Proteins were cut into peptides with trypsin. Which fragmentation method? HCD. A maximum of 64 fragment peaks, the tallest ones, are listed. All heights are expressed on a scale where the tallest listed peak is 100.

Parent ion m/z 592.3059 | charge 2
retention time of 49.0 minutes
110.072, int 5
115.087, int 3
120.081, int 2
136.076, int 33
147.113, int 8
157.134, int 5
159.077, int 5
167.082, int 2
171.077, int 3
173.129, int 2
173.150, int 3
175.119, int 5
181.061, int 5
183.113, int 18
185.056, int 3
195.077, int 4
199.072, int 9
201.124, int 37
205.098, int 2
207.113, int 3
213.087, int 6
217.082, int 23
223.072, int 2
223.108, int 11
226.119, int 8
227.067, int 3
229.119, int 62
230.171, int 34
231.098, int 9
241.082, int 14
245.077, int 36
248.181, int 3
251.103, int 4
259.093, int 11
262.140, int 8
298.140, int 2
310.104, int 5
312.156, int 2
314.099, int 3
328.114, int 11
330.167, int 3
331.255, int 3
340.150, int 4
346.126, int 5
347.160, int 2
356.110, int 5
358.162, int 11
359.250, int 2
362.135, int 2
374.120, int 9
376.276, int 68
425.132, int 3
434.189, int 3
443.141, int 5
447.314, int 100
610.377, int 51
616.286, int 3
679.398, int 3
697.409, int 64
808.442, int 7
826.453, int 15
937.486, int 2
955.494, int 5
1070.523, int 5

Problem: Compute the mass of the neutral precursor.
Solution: The neutral mass is 1182.597 Da, from (m/z − 1.00728) × 2.

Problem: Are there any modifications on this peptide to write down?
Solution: Yes, it bears a TMT 6/10/11-plex tag on K8.

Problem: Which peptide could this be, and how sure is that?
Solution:
  LDEESYAK[TMT6plex] - 0.99

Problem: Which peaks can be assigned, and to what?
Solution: 136.076 is imm. Y, 199.072 is internal ES-H2O, 201.124 is a2, 217.082 is internal ES, 223.108 is internal SY-CO, 227.067 is internal DE-H2O, 229.119 is b2, 230.171 is tag ion, 231.098 is internal EE-CO, 241.082 is internal EE-H2O, 245.077 is internal DE, 251.103 is internal SY, 259.093 is internal EE, 328.114 is internal EES-H2O, 330.167 is a3, 340.150 is b3-H2O, 346.126 is internal EES, 356.110 is internal DEE-H2O, 358.162 is b3, 359.250 is y1-NH3, 374.120 is internal DEE, 376.276 is y1, 447.314 is y2, 610.377 is y3, 679.398 is y4-H2O, 697.409 is y4, 808.442 is y5-H2O, 826.453 is y5, 937.486 is y6-H2O, 955.494 is y6, 1070.523 is y7

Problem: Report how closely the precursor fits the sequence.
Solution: Since the calculated m/z is 592.3058, the error works out to +0.1 ppm.

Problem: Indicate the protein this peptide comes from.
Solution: Hypoxia up-regulated protein 1 (Grp170, O46067), residues 692 to 699.

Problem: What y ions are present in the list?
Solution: y1, y2, y3, y4, y5, y6 and y7.

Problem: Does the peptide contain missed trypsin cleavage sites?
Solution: Zero.